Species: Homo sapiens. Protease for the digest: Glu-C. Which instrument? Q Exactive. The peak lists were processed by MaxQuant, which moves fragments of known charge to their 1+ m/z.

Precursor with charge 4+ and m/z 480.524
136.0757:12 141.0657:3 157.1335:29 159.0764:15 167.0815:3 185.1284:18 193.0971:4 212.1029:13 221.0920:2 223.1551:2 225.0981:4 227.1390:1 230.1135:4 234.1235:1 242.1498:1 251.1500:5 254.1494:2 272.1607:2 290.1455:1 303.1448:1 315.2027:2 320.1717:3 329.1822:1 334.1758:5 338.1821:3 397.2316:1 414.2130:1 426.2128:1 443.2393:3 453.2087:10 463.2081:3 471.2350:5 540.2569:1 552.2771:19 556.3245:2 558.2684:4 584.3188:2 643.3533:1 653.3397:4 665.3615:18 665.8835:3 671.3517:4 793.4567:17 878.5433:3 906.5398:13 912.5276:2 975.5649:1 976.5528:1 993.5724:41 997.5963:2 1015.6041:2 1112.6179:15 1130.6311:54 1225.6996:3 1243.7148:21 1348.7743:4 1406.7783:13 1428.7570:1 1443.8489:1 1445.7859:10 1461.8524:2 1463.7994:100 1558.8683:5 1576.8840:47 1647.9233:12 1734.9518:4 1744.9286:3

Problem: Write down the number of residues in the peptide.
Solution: It contains 17 residues.

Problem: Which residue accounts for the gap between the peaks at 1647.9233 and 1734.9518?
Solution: The step is 87.0285; serine (S) has residue mass 87.0320 and matches it.

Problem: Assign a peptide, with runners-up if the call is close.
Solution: IASALGYLHSIKIVYRD
Estimated confidence: 0.99

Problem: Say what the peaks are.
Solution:
mz,ion
136.0757,imm(Y)
141.0657,internal AS-H2O
157.1335,a2
159.0764,internal AS
185.1284,b2
193.0971,internal GY-CO
212.1029,internal ASA-H2O
221.0920,internal GY
223.1551,internal LH-CO
225.0981,internal HS
230.1135,internal ASA
242.1498,internal ALG
251.1500,internal LH
254.1494,b3-H2O
272.1607,b3
290.1455,y2
320.1717,internal YR
329.1822,internal SALG
334.1758,internal LGY
338.1821,internal LHS
397.2316,y6²⁺
414.2130,internal YLH
453.2087,y3
471.2350,internal GYLH
552.2771,y4
665.3615,y5
793.4567,y6
906.5398,y7
975.5649,y8-H2O
976.5528,y8-NH3
993.5724,y8
1112.6179,y9-H2O
1130.6311,y9
1225.6996,y10-H2O
1243.7148,y10
1406.7783,y11
1445.7859,y12-H2O
1463.7994,y12
1558.8683,y13-H2O
1576.8840,y13
1647.9233,y14
1734.9518,y15

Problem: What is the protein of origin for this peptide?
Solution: Serine/threonine-protein kinase Sgk3 (SGK3, Q96BR1), residues 270 to 286.

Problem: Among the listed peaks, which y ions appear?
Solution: y2, y3, y4, y5, y6, y7, y8, y9, y10, y11, y12, y13, y14 and y15.

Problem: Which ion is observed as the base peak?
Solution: The m/z 1463.7994 peak is y12, meaning the last 12 residues (GYLHSIKIVYRD), charge 1+.

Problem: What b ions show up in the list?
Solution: b2 and b3.